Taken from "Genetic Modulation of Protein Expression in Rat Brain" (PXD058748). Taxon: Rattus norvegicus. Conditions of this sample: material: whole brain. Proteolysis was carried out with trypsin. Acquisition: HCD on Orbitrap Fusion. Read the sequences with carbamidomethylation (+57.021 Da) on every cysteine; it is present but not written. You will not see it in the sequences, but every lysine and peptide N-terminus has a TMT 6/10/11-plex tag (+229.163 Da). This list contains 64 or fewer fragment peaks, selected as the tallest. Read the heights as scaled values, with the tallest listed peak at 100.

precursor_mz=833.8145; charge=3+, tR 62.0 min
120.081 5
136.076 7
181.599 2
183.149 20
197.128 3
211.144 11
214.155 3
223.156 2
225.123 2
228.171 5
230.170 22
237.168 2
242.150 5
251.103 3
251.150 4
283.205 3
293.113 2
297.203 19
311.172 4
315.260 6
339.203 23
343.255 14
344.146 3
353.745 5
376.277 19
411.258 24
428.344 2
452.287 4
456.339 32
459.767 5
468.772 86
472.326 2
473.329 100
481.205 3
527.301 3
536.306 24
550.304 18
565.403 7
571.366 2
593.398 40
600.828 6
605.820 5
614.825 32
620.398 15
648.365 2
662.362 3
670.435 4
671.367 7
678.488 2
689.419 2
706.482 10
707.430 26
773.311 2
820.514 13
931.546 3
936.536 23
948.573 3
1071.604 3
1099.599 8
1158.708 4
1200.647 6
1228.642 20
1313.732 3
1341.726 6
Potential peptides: {"ILHIDDYELPLQLSFPK": "99%"}
PTMs: only the fixed ones; Chemical formula: C113[13C]8H189N23[15N]2O31; Mass error: +1.1 ppm; Matched intensity: 91%; Source protein: Inactive dipeptidyl peptidase 10 (Dpp10, Q6Q629); Measured neutral mass: 2498.422 Da; Order taken from the database: P10-L11
Peak assignments: y2 = 473.329, b6(2+) = 468.772, b3 = 593.398, b8(2+) = 614.825, b2 = 456.339, y4 = 707.430, b5(2+) = 411.258, int PLQ = 339.203, b6 = 936.536, tag ion = 230.170, b8 = 1228.642, int LP-CO = 183.149, y1 = 376.277, b3(2+) = 297.203, b7(2+) = 550.304, y3 = 620.398, b1 = 343.255, y5 = 820.514, int LP = 211.144, b4 = 706.482, b7 = 1099.599, a3 = 565.403, b9(2+) = 671.367, imm(Y) = 136.076, b9 = 1341.726, a8 = 1200.647, a1 = 315.260, b4(2+) = 353.745, imm(F) = 120.081, int LQ = 242.150, b6-H2O(2+) = 459.767, b8-H2O(2+) = 605.820, y8 = 1158.708, int LPLQ = 452.287, int LH = 251.150, y6-NH3 = 931.546, y6 = 948.573, int LQ-CO = 214.155, int IDD = 344.146, a7 = 1071.604, int HIDD = 481.205, a9 = 1313.732, b9-H2O(2+) = 662.362, int YE = 293.113, a2 = 428.344, y4-H2O = 689.419, int LH-CO = 223.156, a4 = 678.488, y2(2+) = 237.168